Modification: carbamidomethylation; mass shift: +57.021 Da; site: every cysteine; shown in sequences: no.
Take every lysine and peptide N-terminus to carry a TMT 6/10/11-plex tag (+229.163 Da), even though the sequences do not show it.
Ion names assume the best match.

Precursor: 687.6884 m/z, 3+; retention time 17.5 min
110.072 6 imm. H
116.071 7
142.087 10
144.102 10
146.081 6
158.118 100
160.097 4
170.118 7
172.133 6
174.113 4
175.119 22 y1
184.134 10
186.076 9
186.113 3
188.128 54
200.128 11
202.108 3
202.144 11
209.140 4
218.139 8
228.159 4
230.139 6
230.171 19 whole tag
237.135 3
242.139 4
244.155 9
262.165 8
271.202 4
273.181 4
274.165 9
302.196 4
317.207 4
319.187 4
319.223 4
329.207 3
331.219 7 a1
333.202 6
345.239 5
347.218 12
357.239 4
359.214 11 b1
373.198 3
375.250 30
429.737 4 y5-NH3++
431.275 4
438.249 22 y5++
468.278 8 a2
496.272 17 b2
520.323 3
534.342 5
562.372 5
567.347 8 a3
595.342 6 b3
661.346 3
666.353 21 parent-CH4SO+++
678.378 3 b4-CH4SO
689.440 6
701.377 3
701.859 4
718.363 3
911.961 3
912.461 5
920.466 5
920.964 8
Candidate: EHVM(ox)SEIDNNKDR
Conf.: highly likely
Lower-ranked matches: none close
Modifications: oxidation on M4 | Formula: C79[13C]8H143N23[15N]2O30S | Theoretical neutral mass: 2060.0362 Da | Share of listed intensity explained: 25% | Source protein: Nucleobindin-2 (Nucb2, P81117) | Position in protein: 299-311 | Residues whose order the peaks leave open: M4-D8, N9-D12

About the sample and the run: Source organism: Mus musculus. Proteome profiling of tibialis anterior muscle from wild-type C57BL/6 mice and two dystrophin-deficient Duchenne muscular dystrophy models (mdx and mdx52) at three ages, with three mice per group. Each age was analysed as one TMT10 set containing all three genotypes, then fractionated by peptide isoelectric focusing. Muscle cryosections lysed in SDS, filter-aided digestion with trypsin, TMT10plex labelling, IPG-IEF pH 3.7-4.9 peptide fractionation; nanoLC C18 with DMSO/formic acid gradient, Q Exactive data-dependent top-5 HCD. The peptides result from digestion with trypsin. Run on Q Exactive, fragmented with HCD.